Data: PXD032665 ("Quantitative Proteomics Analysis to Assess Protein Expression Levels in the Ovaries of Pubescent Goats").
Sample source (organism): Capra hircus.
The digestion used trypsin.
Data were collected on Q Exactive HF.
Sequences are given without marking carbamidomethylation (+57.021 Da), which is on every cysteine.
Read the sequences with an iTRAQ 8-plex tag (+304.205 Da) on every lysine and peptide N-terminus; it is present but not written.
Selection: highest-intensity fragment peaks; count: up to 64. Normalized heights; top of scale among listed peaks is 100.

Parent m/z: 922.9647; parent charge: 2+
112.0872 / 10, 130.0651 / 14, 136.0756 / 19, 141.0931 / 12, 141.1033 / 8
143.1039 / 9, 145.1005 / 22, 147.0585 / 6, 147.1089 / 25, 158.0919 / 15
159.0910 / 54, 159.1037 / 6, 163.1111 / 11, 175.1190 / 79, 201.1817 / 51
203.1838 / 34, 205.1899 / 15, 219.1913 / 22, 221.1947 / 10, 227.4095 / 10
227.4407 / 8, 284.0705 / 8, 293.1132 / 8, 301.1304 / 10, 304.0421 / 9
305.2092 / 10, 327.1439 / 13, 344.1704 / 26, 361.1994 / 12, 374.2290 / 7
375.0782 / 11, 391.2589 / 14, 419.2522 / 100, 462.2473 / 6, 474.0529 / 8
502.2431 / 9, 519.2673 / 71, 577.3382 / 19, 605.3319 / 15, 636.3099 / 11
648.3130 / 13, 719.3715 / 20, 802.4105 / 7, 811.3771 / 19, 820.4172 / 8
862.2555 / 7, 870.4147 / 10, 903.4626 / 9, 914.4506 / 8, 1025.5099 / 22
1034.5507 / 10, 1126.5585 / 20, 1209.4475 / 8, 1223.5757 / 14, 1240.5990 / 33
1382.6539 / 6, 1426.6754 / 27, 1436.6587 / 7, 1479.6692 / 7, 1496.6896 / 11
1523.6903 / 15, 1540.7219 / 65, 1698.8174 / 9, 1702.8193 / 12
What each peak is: y(1) = 175.1190; y(2) = 361.1994; y(3) = 462.2473; y(4) = 519.2673; y(5) = 648.3130; y(6) = 811.3771; y(8) = 1025.5099; y(9) = 1126.5585; y(10) = 1240.5990; y(11) = 1426.6754; b(1) = 419.2522; b(2) = 605.3319; b(3) = 719.3715; b(4) = 820.4172; b(6) = 1034.5507; y(1)-17 = 158.0919; y(2)-17 = 344.1704; y(4)-17 = 502.2431; y(10)-17 = 1223.5757; b(4)-18 = 802.4105; b(5)-18 = 903.4626; a(1) = 391.2589; a(2) = 577.3382; precursor-17^2 = 914.4506; int YE = 293.1132; int WN = 301.1304; immonium R-17 = 112.0872; immonium Y = 136.0756; immonium W = 159.0910
Hits:
#1 NWNTTLYEGTWR (prob. 99%)
Elemental formula: C77[13C]7H121N22[15N]O24 | Calculated monoisotopic mass: 1843.9160 Da | Error: -0.6 ppm | Share of listed intensity explained: 58% | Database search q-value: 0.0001 | Observed mass: 1843.915 Da | Stretches of unproven order: T5-L6